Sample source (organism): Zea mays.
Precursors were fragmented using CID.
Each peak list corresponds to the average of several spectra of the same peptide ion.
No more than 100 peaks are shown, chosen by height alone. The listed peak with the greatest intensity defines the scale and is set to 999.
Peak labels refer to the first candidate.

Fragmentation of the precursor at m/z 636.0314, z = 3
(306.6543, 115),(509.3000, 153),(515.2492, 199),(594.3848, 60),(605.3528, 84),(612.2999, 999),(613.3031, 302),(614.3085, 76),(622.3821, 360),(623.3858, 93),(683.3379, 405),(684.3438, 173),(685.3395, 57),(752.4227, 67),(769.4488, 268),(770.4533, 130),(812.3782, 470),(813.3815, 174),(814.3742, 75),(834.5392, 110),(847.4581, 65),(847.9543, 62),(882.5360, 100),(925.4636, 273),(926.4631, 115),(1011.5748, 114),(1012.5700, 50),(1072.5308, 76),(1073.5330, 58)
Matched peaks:
  306.6543 y5^2
  509.3000 internal PIIAN
  515.2492 y4
  612.2999 y5
  613.3031 y5+i
  614.3085 y5+2i
  622.3821 internal PIIANL
  623.3858 internal PIIANL+i
  683.3379 y6
  684.3438 y6+i
  685.3395 y6+2i
  812.3782 y7
  813.3815 y7+i
  814.3742 y7+2i
  834.5392 b8
  847.4581 y15^2
  847.9543 y15^2+i
  925.4636 y8
  926.4631 y8+i
  1072.5308 y9
  1073.5330 y9+i
Likeliest peptide: LVPIIANLFLEAPPNER
Certainty: 90%
Theoretical neutral mass: 1905.0724 Da | Share of listed intensity explained: 83% | Order not shown by the fragments: L1-V2, P3-L8, P14-R17